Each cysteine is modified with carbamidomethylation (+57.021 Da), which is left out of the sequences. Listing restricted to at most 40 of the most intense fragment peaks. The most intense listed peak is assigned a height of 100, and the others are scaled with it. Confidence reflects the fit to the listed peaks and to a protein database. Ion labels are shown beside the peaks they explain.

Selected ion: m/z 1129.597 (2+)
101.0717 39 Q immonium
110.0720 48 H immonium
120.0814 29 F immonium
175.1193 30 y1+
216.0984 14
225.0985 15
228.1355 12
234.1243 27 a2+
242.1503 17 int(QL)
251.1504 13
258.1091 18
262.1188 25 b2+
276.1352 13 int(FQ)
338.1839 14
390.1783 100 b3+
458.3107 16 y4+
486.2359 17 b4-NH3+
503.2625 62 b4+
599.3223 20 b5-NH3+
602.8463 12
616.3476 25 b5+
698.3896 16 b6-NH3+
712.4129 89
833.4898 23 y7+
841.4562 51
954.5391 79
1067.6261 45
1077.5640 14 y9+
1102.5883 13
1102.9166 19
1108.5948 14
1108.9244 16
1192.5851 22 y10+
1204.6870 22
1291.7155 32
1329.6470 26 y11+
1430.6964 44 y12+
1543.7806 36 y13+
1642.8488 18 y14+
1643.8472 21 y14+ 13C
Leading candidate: NFQLLVITHDEDFVELLGR
How sure: 0.99
Chemical formula: C103H160N26O31; Monoisotopic mass: 2257.1743 Da; Share of listed intensity explained: 59%; Cleavages seen: 12 of 18; Protein: DNA repair protein RAD50 (RAD50, Q92878); Position in protein: 1261-1279
Probably co-isolated: EGISQEALHTQM[Oxidation]LTAVQEISHLIEPLANAAR (3+, m/z 1129.59): y7+ 712.4129, y8+ 841.4562, y9+ 954.5391, y10+ 1067.6261, y11+ 1204.6870, y12+ 1291.7155

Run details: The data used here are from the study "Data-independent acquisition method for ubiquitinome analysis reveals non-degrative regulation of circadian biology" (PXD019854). Sample from Homo sapiens. The peptides come from proteins digested with trypsin. MS/MS on Q Exactive, fragmentation by HCD.